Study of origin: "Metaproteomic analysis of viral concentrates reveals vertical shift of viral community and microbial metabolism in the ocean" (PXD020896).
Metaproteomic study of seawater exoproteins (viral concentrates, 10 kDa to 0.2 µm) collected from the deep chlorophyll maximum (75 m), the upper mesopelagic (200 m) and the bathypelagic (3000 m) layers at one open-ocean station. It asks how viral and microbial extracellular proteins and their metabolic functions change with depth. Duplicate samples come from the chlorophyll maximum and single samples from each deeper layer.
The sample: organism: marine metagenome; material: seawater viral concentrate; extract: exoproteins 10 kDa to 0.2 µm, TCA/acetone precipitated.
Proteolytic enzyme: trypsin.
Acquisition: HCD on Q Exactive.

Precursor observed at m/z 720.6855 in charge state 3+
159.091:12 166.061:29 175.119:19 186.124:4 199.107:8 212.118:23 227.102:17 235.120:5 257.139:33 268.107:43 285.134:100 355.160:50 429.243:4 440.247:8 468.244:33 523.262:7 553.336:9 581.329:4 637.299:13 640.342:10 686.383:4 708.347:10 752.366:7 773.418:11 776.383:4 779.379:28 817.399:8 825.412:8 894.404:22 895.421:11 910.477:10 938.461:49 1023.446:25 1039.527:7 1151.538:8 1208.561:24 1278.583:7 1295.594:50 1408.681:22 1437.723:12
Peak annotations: 175.119 = y1; 523.262 = y4; 637.299 = y5; 708.347 = y6; 779.379 = y7; 894.404 = y8; 1023.446 = y9; 1151.538 = y10; 1208.561 = y11; 1295.594 = y12; 1408.681 = y13; 825.412 = y15^2+; 938.461 = y17^2+; 285.134 = b2; 752.366 = b6; 1278.583 = y12-17; 257.139 = a2; 186.124 = internal GK; 199.107 = internal PE-28; 227.102 = internal PE; 235.120 = internal HP; 355.160 = internal PEQ; 468.244 = internal PEQL; 581.329 = internal PEQLL
Proposed sequence: FHPEQLLSGKEDAANNYAR
Posterior probability: 50%
Alternatives: FHPEQLISGKEDAANNYAR (50%)
The sequence fits with Ile and with Leu.
Precursor neutral mass: 2159.035 Da